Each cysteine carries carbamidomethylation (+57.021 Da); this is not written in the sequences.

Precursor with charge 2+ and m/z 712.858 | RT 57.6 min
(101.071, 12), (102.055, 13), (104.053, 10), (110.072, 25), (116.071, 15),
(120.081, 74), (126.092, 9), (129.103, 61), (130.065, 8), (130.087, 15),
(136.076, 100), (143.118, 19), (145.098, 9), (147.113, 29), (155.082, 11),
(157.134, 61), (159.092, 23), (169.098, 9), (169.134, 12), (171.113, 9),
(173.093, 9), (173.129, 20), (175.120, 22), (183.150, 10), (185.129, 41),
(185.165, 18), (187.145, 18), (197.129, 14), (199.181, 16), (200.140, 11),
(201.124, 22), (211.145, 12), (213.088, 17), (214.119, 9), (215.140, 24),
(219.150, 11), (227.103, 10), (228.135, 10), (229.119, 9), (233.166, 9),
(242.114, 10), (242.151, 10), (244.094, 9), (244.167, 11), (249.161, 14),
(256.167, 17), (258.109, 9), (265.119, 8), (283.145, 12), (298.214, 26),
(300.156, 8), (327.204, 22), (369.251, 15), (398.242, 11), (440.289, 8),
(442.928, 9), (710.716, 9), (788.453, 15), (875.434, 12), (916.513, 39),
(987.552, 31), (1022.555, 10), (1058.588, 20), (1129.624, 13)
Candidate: ALGYMEEIINSGK
ID confidence: high, 90%
Alternative assignments: none
Modified residues: none
Matched intensity: 29%
Neutral mass: 1423.701 Da
Annotation: 147.113 = y1 | 185.129 = b2 | 242.151 = b3 | 129.103 = y1-H2O | 130.087 = y1-NH3 | 157.134 = a2 | 102.055 = imm(E) | 104.053 = imm(M) | 136.076 = imm(Y)

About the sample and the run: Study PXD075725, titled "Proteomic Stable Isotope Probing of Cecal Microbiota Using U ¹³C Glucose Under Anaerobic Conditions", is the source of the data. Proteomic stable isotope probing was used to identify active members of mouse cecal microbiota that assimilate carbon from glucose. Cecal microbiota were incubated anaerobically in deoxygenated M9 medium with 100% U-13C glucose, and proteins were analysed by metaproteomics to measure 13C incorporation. Sample conditions: organism: mouse cecal microbiota; treatment: 100% U-13C glucose labelling; medium: deoxygenated M9 medium with 0.3 g/L sodium thioglycolate; setting: anaerobic incubation. Cleaved with trypsin. How were the spectra acquired? On Orbitrap Fusion Lumos, using HCD.